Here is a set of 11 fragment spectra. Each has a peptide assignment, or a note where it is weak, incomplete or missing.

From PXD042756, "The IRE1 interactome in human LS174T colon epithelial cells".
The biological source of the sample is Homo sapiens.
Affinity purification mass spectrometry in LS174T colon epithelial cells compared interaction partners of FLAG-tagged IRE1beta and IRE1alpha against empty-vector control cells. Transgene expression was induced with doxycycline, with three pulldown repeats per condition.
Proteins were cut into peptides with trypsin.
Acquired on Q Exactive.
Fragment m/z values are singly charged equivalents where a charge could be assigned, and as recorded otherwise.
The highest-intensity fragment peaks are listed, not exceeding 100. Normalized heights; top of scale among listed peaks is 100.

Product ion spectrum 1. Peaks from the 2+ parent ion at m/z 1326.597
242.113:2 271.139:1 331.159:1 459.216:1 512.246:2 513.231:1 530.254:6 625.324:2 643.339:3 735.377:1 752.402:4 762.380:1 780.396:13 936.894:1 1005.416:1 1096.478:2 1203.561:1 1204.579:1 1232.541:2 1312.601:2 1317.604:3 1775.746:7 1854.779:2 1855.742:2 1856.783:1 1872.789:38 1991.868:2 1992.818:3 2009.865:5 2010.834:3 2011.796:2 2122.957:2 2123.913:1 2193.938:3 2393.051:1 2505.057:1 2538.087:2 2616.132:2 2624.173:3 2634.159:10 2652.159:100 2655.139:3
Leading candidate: TSAAQAIHPGCGFLSENM(+15.99)EFAE(-18.01)LCK
Confidence: 10%
Close rivals: TSAAQAIHPGCGFLSE(-18.01)NM(+15.99)EFAELCK - 10%; TSAAQAIHPGCGFLSENM(+15.99)E(-18.01)FAELCK - 10%
Assignments, taking the likeliest candidate: 2652.159 prec, 1872.789 y17, 780.396 b8, 1775.746 y16, 530.254 b6, 2009.865 y18, 752.402 a8, 643.339 b7, 1992.818 y18-17, 2193.938 y20, 1317.604 prec-18^2, 512.246 b6-18, 1991.868 y18-18, 242.113 b3-18, 2122.957 y19, 1854.779 y17-18, 1855.742 y17-17, 1232.541 y23^2, 625.324 b7-18, 1005.416 y18^2, 762.380 b8-18, 459.216 b5, 331.159 b4, 513.231 b6-17, 271.139 internal AAQ, 2393.051 y22, 936.894 y17^2

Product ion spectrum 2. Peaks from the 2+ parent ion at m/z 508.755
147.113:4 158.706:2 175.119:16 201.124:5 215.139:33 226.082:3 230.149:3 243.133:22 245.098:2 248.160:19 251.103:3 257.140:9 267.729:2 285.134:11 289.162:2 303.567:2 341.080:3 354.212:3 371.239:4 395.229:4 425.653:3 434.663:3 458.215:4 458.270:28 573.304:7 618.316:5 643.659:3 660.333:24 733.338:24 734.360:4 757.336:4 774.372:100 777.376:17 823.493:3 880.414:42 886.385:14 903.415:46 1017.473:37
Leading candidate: IENSDSPVR
Confidence: 99%
Molecular formula: C41H69N13O17; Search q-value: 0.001; Organism: Homo sapiens
Assignments: 774.372 y7, 903.415 y8, 215.139 a2, 458.270 y4, 660.333 y6, 243.133 b2, 175.119 y1, 886.385 y8-17, 573.304 y5, 757.336 y7-17, 371.239 y3, 354.212 y3-17

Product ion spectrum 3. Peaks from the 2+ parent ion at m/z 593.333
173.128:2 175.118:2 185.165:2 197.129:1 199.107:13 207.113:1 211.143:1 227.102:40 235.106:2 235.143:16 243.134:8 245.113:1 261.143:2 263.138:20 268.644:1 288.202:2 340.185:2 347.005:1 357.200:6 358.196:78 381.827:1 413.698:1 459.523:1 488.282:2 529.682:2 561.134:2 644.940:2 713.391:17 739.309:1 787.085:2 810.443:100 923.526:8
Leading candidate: VYIPPQAELR
Confidence: 99%
Molecular formula: C55H88N14O15; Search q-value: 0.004; Organism: Homo sapiens
Assignments: 810.443 y7, 263.138 b2, 713.391 y6, 235.143 a2, 243.134 internal EL, 923.526 y8, 357.200 y6^2, 288.202 y2, 175.118 y1, 488.282 y4, 211.143 internal IP

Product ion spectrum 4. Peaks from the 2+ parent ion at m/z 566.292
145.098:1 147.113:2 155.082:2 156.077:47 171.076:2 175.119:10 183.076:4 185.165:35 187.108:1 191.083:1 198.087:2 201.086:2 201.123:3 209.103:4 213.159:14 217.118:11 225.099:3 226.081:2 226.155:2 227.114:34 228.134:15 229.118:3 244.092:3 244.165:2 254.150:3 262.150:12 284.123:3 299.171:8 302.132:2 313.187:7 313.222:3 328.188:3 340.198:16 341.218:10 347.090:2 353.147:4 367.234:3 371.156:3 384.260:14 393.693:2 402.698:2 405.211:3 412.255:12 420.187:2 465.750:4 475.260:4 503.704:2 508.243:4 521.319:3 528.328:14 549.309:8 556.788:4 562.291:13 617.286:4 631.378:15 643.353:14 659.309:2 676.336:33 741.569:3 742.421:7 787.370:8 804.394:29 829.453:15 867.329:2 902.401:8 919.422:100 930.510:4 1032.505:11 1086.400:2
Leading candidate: VLDQNSNVSR
Confidence: 99%
Molecular formula: C45H78N16O18; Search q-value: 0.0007; Organism: Homo sapiens
Assignments: 919.422 y8, 185.165 a2, 676.336 y6, 804.394 y7, 213.159 b2, 562.291 y5, 262.150 y2, 1032.505 y9, 175.119 y1, 902.401 y8-17, 787.370 y7-17, 508.243 y9-17^2, 475.260 y4, 244.092 internal DQ, 201.123 internal LD-28, 229.118 internal LD, 328.188 b3, 402.698 y7^2, 393.693 y7-18^2, 659.309 y6-17, 187.108 internal VS

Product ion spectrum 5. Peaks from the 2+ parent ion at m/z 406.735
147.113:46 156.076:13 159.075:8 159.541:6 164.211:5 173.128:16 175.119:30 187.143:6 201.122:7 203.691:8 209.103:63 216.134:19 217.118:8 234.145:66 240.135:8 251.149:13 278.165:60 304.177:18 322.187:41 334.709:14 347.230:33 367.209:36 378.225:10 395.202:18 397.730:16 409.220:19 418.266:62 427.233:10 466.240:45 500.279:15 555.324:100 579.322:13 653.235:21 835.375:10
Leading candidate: TVHQLSK
Confidence: 75%
Close rivals: AHKELSK - 10%
Assignments, taking the likeliest candidate: 234.145 y2, 147.113 y1, 466.240 b4, 347.230 y3, 216.134 y2-18, 173.128 a2, 397.730 prec-18^2, 579.322 b5, 217.118 y2-17, 201.122 b2

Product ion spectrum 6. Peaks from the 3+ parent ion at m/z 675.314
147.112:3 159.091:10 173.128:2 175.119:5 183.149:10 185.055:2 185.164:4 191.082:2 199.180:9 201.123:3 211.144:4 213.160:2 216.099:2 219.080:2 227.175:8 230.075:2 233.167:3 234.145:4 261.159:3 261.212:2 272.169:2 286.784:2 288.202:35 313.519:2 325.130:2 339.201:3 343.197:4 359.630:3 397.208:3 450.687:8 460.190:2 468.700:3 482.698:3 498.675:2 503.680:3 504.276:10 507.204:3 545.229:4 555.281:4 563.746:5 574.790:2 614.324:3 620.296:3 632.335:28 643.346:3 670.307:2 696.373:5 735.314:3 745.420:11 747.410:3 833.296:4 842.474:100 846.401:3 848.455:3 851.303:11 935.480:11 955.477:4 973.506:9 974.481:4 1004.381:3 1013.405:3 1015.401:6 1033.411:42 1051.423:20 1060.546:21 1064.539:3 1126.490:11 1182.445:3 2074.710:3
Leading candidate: DNW(+31.99)HEHISMPLQTDLR
Confidence: 85%
Molecular formula: C86H130N26O29S; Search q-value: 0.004; Organism: Homo sapiens
Assignments: 842.474 y7, 1033.411 b8-18, 288.202 y2, 632.335 y5, 1060.546 y9, 1051.423 b8, 851.303 b6, 745.420 y6, 159.091 W immonium, 504.276 y4, 183.149 internal PL-28, 973.506 y8, 175.119 y1, 833.296 b6-18, 211.144 internal PL, 343.197 internal LQT, 482.698 b7^2, 201.123 internal IS, 1182.445 b9, 339.201 internal PLQ, 614.324 y5-18, 219.080 internal SM, 173.128 internal IS-28, 230.075 b2

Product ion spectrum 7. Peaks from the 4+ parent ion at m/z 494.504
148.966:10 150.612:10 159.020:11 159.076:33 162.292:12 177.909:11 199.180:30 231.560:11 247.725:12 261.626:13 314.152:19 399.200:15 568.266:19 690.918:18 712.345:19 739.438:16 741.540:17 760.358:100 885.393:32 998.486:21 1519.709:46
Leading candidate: ILTGAPCLAHLEEEVHDK
Confidence: 90%
Molecular formula: C86H139N23O28S; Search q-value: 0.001; Organism: Homo sapiens
Assignments: 760.358 y13^2, 1519.709 y13, 159.076 internal TG, 885.393 y7, 199.180 a2, 998.486 y8, 314.152 internal PCL, 568.266 y9^2, 399.200 y3

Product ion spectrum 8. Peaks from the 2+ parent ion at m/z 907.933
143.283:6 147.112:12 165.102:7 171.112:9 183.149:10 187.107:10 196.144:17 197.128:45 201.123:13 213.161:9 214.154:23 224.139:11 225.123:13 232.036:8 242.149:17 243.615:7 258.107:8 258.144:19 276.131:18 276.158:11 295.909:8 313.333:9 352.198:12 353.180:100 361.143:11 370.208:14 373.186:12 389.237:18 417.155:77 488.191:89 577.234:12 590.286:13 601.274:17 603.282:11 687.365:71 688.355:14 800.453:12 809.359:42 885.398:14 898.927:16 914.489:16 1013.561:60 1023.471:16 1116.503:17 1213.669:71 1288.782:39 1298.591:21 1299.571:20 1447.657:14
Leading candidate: QLQFFQDVSDW(+31.99)LEK
Confidence: 85%
Molecular formula: C83H119N19O27; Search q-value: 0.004; Organism: Homo sapiens
Assignments: 353.180 b3-17, 809.359 y6, 214.154 a2, 1298.591 y10, 258.144 y2-18, 389.237 y3, 242.149 b2, 1023.471 y8, 898.927 prec-18^2, 370.208 b3, 225.123 b2-17, 590.286 y4-17, 147.112 y1, 352.198 b3-18, 276.158 y2, 224.139 b2-18

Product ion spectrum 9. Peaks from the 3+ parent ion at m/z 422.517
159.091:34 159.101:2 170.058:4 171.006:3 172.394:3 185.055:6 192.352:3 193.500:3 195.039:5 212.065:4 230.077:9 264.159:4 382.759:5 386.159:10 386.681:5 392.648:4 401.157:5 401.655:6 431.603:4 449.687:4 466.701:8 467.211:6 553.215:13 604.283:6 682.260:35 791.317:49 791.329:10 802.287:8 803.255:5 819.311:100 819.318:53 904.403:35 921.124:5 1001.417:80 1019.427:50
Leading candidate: DNWHEHISMP
Confidence: 99%
Molecular formula: C55H76N16O17S; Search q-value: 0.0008; Organism: Homo sapiens
Assignments: 1001.417 b8-18, 819.318 b6, 1019.427 b8, 791.317 a6, 682.260 b5, 159.091 W immonium, 553.215 b4, 230.077 b2, 802.287 b6-17, 466.701 b7^2, 401.655 b6-17^2, 401.157 b6-18^2, 212.065 b2-18

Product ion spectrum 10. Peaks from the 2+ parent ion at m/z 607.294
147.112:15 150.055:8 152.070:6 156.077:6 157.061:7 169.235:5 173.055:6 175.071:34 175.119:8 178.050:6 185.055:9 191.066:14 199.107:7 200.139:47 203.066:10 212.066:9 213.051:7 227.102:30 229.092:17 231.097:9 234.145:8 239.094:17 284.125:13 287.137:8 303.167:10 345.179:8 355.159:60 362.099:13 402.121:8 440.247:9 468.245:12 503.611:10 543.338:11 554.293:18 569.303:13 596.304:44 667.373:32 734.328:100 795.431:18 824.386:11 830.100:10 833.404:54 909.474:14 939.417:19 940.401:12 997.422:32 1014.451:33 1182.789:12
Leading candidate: AKPEGALQNNDG
Confidence: 99%
Molecular formula: C49H80N16O20; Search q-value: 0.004; Organism: Homo sapiens
Assignments: 355.159 internal PEGA, 200.139 b2, 596.304 internal PEGALQ, 1014.451 y10, 997.422 y10-17, 667.373 b7, 795.431 b8, 554.293 b6, 909.474 b9, 191.066 y2, 284.125 internal PEG, 468.245 internal PEGAL, 402.121 y4-17, 173.055 y2-18

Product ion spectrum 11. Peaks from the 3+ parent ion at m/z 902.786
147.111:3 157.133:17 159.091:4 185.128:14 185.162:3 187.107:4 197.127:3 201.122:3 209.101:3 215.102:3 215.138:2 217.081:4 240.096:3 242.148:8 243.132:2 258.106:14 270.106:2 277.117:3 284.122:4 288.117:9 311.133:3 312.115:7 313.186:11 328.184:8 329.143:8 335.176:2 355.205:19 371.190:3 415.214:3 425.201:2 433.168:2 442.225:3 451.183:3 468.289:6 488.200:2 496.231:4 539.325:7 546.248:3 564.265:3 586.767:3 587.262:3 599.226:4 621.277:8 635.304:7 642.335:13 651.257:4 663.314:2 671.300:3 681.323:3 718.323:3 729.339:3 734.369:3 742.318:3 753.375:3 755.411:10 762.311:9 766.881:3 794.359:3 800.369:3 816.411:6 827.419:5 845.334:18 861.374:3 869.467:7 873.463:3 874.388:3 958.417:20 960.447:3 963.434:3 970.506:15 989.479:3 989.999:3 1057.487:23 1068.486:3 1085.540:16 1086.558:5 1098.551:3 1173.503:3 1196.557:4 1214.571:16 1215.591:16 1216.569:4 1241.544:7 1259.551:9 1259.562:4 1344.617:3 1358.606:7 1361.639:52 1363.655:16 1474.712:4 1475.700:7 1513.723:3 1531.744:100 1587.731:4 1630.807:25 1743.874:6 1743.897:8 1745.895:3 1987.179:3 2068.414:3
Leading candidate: ALQEASEAYLVGLFEDTNLCAIHAK
Confidence: 99%
Molecular formula: C120H188N30O39S; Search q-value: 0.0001
Assignments: 1531.744 y14, 1361.639 y12, 1630.807 y15, 355.205 y3, 157.133 a2, 1215.591 b12-17, 1085.540 y10, 1214.571 y11, 970.506 y9, 258.106 internal QE, 185.128 b2, 642.335 y6, 313.186 b3, 755.411 y7, 288.117 internal EAS, 1743.897 y16, 242.148 internal LQ, 329.143 internal QEA, 539.325 y5, 869.467 y8, 468.289 y4, 1474.712 y13, 217.081 internal SE, 1196.557 y11-18, 496.231 b5-17, 201.122 y2-17, 1513.723 y14-18, 963.434 b9, 371.190 internal LQE, 681.323 y12^2, 277.117 internal FE, 1344.617 y12-17, 240.096 internal QE-18, 800.369 b8, 209.101 internal HA, 147.111 y1, 729.339 b7, 311.133 internal QEA-18, 442.225 b4, 270.106 internal EAS-18, 425.201 b4-17